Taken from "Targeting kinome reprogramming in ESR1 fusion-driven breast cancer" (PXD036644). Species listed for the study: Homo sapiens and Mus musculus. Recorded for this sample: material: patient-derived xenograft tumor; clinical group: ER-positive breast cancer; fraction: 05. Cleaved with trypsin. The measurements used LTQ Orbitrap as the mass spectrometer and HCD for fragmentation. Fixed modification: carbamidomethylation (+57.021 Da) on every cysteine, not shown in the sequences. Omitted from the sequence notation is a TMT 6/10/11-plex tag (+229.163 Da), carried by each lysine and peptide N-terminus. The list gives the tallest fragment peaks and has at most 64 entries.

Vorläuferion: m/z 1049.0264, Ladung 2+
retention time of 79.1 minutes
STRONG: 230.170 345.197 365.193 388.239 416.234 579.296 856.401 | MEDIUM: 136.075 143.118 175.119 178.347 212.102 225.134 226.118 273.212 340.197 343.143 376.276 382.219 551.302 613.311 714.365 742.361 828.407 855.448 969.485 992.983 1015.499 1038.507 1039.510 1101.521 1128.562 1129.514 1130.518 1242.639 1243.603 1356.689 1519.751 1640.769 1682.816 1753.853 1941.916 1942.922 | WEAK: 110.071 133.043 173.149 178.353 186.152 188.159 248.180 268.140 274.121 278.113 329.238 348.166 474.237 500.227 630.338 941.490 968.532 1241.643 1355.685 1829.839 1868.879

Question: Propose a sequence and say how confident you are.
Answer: DAYYNLCLPQRPNMI
Reliability: firm

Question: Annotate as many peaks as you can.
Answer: 474.237 y4; 630.338 y5; 855.448 y7; 968.532 y8; 1128.562 y9; 1241.643 y10; 1355.685 y11; 345.197 b1; 416.234 b2; 579.296 b3; 742.361 b4; 856.401 b5; 969.485 b6; 1129.514 b7; 613.311 y5-NH3; 388.239 a2; 551.302 a3; 714.365 a4; 828.407 a5; 941.490 a6; 1101.521 a7; 212.102 internal PN; 226.118 internal PQ; 274.121 internal LC; 278.113 internal YN; 343.143 internal PNM; 382.219 internal PQR; 133.043 imm C(cam); 136.075 imm Y; 230.170 whole tag; 1242.639 y10 13C